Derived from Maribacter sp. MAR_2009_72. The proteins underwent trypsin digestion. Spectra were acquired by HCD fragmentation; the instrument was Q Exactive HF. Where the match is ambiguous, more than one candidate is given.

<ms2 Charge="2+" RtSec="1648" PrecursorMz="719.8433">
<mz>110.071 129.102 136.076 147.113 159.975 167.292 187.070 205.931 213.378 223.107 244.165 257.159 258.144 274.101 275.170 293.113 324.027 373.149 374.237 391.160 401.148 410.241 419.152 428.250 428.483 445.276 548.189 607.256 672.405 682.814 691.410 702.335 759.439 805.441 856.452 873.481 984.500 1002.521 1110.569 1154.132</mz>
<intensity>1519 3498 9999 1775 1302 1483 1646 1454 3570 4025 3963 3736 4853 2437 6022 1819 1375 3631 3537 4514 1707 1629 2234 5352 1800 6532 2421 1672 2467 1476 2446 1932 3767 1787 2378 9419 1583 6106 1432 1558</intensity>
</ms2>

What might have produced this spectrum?
EGSYENSNIAVQK
Chance of being right: 99%

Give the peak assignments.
{"immonium Y": 136.076, "y_8": 873.481, "y_4": 445.276, "y_9": 1002.521, "y_2": 275.170, "y_4-NH3": 428.250, "y_2-NH3": 258.144, "y_7": 759.439, "y_2-H2O": 257.159, "y_3": 374.237, "y_1-H2O": 129.102, "y_6": 672.405, "b_3": 274.101, "b_5-H2O": 548.189, "y_8-NH3": 856.452, "b_4-H2O": 419.152, "int(YE)": 293.113, "y_1": 147.113, "b_2": 187.070, "y_9-H2O": 984.500}

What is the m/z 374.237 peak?
m/z: 374.237 | Ion: y_3 | Description: the last 3 residues (VQK), charge 1+

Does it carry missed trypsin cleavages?
None present.

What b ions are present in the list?
b2 and b3.

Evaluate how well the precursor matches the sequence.
Calculation gives m/z 719.8441, hence an error of -1.1 ppm.